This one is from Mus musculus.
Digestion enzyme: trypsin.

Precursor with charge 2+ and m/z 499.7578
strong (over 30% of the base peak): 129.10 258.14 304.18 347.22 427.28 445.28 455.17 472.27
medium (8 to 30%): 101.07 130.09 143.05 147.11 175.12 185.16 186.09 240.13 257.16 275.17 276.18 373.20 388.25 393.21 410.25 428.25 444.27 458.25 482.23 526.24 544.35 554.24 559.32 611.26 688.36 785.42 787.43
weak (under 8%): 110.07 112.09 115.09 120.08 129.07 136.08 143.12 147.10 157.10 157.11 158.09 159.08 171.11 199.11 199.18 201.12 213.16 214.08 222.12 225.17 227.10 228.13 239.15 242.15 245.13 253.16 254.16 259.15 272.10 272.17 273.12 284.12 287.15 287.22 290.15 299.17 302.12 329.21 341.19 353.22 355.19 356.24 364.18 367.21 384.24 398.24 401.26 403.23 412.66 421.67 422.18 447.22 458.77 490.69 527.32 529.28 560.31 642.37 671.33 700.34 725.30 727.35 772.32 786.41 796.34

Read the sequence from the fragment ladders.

Precursor neutral mass is 997.501 Da (m/z 499.7578, charge state 2+).

We read the y series from the C-terminus, starting from water plus a proton (19.018):
y1 147.11: +128.09 = K
y2 275.17: +128.06 = Q
y3 388.25: +113.08 = L/I
y4 445.28: +57.03 = G
y5 544.35: +99.07 = V
Subtracting the last y ion from MH+: 454.16 = a gap (residues unknown)

b series, read from the N-terminus, beginning at a proton (1.007):
b2 304.18: +303.17 = a gap, perhaps F + R
b3 455.17: +150.99 = C(+47.98)
b4 554.24: +99.07 = V
b5 611.26: +57.02 = G
Last b ion to whole peptide (MH+, less water): 369.24 = a gap (residues unknown)

Putting the steps together: <303.17>C(triox)VGLQK. This is not a full sequence. L stands for leucine or isoleucine, which have the same mass.

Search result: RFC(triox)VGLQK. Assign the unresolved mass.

Gap 303.17 -> RF (303.170)
Total: 997.502 Da calculated, 997.501 Da from the precursor.

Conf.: probable
Assigned peaks:
mz,ion
101.07,imm(Q)
112.09,imm(R-NH3)
120.08,imm(F)
129.10,y1-H2O
130.09,y1-NH3
147.11,y1
257.16,y2-H2O
258.14,y2-NH3
275.17,y2
276.18,a2
287.15,b2-NH3
299.17,internal GLQ
304.18,b2
388.25,y3
398.24,internal VGLQ
428.25,y4-NH3
445.28,y4
455.17,b3
526.24,a4
527.32,y5-NH3
544.35,y5
554.24,b4
611.26,b5